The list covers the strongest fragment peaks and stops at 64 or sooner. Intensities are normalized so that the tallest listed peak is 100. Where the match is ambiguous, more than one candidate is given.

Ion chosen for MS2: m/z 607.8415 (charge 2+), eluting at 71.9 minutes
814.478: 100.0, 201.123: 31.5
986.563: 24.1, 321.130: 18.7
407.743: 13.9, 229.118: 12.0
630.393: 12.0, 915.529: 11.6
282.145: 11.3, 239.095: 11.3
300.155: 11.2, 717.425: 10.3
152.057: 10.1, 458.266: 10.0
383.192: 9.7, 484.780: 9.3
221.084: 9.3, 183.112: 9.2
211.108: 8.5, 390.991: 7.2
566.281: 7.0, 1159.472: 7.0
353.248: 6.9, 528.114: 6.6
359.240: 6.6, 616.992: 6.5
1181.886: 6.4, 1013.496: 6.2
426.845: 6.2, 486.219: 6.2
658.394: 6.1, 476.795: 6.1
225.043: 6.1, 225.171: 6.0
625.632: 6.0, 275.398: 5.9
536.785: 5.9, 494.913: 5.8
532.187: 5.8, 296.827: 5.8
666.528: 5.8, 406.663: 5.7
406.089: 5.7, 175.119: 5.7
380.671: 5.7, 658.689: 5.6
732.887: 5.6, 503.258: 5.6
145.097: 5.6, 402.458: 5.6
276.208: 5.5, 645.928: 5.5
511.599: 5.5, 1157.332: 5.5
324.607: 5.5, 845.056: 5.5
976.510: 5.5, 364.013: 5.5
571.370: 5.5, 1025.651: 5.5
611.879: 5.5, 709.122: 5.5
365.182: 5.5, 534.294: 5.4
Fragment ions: y1 at 175.119; a2 at 201.123; b2-H2O at 211.108; b2 at 229.118; b3-H2O at 282.145; b3 at 300.155; y3 at 359.240; b4-H2O at 383.192; y8++ at 407.743; y9++ at 458.266; y10-H2O++ at 484.780; y6 at 630.393; y7 at 717.425; y8 at 814.478; y9 at 915.529; y10 at 986.563
Sequences that fit:
  EVATPSSLAALR | almost certain
Elemental formula: C52H91N15O18
Theoretical neutral mass: 1213.6667 Da
Source protein: Uncharacterized protein (CHLRE_12g513950v5, A8JHB2)
Position in protein: 58-69
Organism: Chlamydomonas reinhardtii
Observed mass: 1213.668 Da
Stretches of unproven order: E1-V2, S7-A9, A10-L11

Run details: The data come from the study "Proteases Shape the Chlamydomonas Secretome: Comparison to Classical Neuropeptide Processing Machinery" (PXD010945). The sample was obtained from Chlamydomonas reinhardtii. Digestion protease: trypsin. The data come from Orbitrap Fusion.